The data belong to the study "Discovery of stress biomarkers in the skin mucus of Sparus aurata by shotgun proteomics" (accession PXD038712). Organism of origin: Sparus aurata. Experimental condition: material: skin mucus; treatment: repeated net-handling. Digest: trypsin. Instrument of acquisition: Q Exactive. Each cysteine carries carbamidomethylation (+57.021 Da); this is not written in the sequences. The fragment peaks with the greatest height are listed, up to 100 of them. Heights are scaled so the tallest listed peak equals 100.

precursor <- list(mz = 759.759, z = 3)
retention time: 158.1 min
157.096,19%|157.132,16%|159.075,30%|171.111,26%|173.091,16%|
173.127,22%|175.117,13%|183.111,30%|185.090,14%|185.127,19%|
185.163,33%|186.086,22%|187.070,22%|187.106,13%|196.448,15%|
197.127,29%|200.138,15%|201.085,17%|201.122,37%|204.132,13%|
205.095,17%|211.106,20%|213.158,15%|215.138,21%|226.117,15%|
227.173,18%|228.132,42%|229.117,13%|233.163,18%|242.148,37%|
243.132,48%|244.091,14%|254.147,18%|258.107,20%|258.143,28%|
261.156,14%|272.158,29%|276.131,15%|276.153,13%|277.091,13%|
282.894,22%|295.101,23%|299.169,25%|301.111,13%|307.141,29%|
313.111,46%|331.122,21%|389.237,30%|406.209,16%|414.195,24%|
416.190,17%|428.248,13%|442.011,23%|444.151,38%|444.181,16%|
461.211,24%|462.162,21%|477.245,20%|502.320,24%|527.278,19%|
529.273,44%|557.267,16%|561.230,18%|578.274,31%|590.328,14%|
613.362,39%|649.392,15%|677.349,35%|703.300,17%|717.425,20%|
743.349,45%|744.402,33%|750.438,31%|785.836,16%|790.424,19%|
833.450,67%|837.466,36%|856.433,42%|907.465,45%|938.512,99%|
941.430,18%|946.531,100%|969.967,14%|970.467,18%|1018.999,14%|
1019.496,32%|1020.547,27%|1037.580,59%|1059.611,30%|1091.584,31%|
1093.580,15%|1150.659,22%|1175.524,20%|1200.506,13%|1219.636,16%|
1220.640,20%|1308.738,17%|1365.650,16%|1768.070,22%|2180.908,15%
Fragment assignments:
y2+ +EK: 276.153
y3+ +I: 389.237
y4+ +I: 502.320
y5+ +F: 649.392
y6+ +T: 750.438
y7+ +S: 837.466
y8+ +T: 938.512
y9+ +V: 1037.580
y10+ +L: 1150.659
y12+ +SA: 1308.738
b2+ +LN: 228.132
b3+ +A: 299.169
b4+ +D: 414.195
b5+ +I: 527.278
b7+ +TD: 743.349
b8+ +I: 856.433
y2-H2O+: 258.143
y9-NH3+: 1020.547
b2-NH3+: 211.106
a2+: 200.138
internal ISA-H2O: 254.147
internal ISA: 272.158
internal NAD: 301.111
Match: LNADITDIISALVTSTFIIEK
Conf.: secure, 99%
Mods: none | Theoretical neutral mass: 2276.2515 Da | Explained intensity: 28% | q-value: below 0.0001 | Organism: Sparus aurata | Precursor neutral mass: 2276.255 Da | Order not shown by the fragments: L1-N2, T6-D7, S10-A11, E20-K21